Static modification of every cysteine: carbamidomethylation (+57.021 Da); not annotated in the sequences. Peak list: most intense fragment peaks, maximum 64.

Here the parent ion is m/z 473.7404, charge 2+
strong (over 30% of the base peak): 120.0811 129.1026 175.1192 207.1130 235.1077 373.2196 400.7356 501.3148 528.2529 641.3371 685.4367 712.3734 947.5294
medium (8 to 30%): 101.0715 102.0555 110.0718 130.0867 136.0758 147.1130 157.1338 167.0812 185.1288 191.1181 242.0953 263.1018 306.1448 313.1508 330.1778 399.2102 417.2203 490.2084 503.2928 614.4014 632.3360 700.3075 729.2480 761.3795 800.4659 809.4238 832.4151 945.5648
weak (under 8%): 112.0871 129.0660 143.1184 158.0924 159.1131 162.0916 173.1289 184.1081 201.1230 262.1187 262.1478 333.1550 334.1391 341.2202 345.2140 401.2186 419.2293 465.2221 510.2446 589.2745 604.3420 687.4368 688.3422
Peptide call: SFAIEHSR [99%]
Molecular formula: C41H63N13O13
Calculated monoisotopic mass: 945.4668 Da
Mass error: -0.6 ppm
Matched intensity: 49%
Backbone bonds with an ion: 6 of 7
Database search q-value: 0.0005
Stretches of unproven order: S1-F2
What each peak is: 102.0555: imm E; 110.0718: imm H; 112.0871: imm R-NH3; 120.0811: imm F; 157.1338: internal AI-CO; 158.0924: y1-NH3; 175.1192: y1; 185.1288: internal AI; 207.1130: a2; 235.1077: b2; 262.1478: y2; 306.1448: b3; 399.2102: y3; 401.2186: b4-H2O; 419.2293: b4; 510.2446: y4-H2O; 528.2529: y4; 641.3371: y5; 712.3734: y6

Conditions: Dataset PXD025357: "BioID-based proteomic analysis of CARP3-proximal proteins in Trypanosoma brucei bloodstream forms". The origin of the sample is Trypanosoma brucei. BioID streptavidin enrichment; short SDS-PAGE single band, reduction, alkylation, in-gel trypsin digest; nanoLC C18 108 min gradient on Q Exactive, positive mode, top-12 data-dependent HCD. Recorded for this sample: material: cells; time: bloodstream form. Cleavage enzyme: trypsin. The data come from Q Exactive. The software merged each recognised isotope cluster into one peak at charge 1.